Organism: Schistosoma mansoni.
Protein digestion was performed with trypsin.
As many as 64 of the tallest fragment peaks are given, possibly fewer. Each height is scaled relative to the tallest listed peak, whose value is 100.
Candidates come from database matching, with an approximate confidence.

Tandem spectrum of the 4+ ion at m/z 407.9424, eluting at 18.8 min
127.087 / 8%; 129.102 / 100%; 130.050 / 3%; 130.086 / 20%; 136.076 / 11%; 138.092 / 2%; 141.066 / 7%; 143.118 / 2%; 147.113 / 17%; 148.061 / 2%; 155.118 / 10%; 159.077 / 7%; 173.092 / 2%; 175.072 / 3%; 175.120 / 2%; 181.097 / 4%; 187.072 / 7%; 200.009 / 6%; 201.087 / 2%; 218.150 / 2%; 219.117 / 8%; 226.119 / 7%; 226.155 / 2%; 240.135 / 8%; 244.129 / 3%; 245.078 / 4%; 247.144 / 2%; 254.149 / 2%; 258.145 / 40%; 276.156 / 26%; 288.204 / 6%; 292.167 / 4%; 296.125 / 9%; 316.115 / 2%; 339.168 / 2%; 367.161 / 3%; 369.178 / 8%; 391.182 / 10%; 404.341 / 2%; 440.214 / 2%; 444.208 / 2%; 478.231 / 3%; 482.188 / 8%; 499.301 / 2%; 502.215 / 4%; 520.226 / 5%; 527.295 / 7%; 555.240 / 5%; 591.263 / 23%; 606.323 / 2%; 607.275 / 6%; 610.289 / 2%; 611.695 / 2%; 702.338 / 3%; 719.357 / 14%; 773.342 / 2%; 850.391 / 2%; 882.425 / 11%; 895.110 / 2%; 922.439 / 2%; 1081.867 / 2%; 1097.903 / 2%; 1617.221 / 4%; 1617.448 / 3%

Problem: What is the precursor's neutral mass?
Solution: 1627.740 Da, found by subtracting 1.00728 from the m/z and multiplying the difference by 4.

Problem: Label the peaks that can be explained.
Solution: 129.102 y1-H2O, 258.145 y2-H2O, 276.156 y2, 591.263 y5, 130.086 y1-NH3, 147.113 y1, 719.357 y6, 882.425 y7, 136.076 immonium Y, 391.182 y3, 369.178 b4-CH4SO, 219.117 a2, 555.240 b6-CH4SO, 520.226 y4, 502.215 y4-H2O, 478.231 internal-ADKY, 444.208 internal-KAED, 316.115 internal-AED, 440.214 b5-CH4SO, 254.149 b3-CH4SO

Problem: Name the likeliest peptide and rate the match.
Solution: M[+15.9949]VADADKYKAEDEK - 99%

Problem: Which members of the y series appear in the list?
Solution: y1, y2, y3, y4, y5, y6 and y7.